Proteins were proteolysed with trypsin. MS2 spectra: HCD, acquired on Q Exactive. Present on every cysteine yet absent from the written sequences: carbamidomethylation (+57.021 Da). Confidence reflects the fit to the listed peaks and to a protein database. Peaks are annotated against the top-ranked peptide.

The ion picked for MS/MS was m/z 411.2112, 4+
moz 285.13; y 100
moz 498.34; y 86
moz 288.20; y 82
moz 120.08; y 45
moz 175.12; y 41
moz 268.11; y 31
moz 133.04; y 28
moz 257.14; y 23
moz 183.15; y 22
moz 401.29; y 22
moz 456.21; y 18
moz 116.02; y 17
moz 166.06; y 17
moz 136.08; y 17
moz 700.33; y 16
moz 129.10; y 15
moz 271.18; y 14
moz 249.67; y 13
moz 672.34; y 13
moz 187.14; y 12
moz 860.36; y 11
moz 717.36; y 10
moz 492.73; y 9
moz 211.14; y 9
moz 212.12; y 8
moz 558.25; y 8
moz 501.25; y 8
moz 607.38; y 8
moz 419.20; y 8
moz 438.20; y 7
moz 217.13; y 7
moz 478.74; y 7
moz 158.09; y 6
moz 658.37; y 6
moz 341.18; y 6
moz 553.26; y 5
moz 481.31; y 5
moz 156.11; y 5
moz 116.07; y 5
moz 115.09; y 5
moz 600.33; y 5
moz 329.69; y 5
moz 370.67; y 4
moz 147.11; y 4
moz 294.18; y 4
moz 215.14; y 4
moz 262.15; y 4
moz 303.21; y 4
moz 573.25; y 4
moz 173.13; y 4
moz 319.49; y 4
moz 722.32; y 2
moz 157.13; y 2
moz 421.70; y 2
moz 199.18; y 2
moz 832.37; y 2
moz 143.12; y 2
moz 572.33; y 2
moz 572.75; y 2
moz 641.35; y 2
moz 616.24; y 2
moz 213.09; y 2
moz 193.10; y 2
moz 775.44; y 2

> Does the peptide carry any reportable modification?
No reportable modification.

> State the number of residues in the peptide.
Residue count: 13.

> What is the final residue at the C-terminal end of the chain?
R, that is, arginine.

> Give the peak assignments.
m/z 175.12: y1
m/z 288.20: y2
m/z 401.29: y3
m/z 498.34: y4
m/z 249.67: y4²⁺
m/z 658.37: y5
m/z 329.69: y5²⁺
m/z 285.13: b2
m/z 370.67: b6²⁺
m/z 419.20: b7²⁺
m/z 492.73: b8²⁺
m/z 572.75: b9²⁺
m/z 158.09: y1-NH3
m/z 271.18: y2-NH3
m/z 481.31: y4-NH3
m/z 641.35: y5-NH3
m/z 722.32: b6-H2O
m/z 257.14: a2
m/z 183.15: int. PI-CO
m/z 211.14: int. PI
m/z 213.09: int. PD
m/z 341.18: int. PDK
m/z 456.21: int. PDKD
m/z 553.26: int. PDKDP
m/z 700.33: int. PDKDPF
m/z 120.08: F immonium
m/z 133.04: C(cam) immonium

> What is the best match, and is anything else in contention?
FHPDKDPFCPILR 99%

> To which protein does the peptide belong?
P2X purinoceptor 3 (P2RX3, P56373, Homo sapiens), residues 205 to 217.

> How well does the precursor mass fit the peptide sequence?
Computed m/z 411.2106, giving +1.4 ppm error.

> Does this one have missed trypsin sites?
1 altogether: after K5.

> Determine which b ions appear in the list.
b2, b6, b7, b8 and b9.